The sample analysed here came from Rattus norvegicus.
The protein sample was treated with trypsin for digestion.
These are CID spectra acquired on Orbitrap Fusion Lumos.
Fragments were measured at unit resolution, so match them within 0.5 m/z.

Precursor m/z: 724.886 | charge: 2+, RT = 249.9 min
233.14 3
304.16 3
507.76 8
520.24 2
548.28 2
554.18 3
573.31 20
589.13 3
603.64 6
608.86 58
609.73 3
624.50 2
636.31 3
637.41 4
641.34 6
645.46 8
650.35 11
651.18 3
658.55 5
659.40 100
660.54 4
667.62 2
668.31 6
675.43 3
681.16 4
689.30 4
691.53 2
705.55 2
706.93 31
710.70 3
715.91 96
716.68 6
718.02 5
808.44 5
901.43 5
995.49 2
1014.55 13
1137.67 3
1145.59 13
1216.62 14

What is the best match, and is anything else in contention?
  (tmt)-TYFPYLMATL - 99%

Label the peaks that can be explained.
y2 (233.14) | y3 (304.16) | y5 (548.28) | b3 (641.34) | parent-H2O²⁺ (715.91) | y7 (808.44) | b5 (901.43) | b6 (1014.55) | b7 (1145.59) | b8 (1216.62)

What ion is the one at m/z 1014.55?
The signal at m/z 1014.55 corresponds to b6, namely the first 6 residues (TYFPYL), charge 1+.

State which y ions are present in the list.
y2, y3, y5 and y7.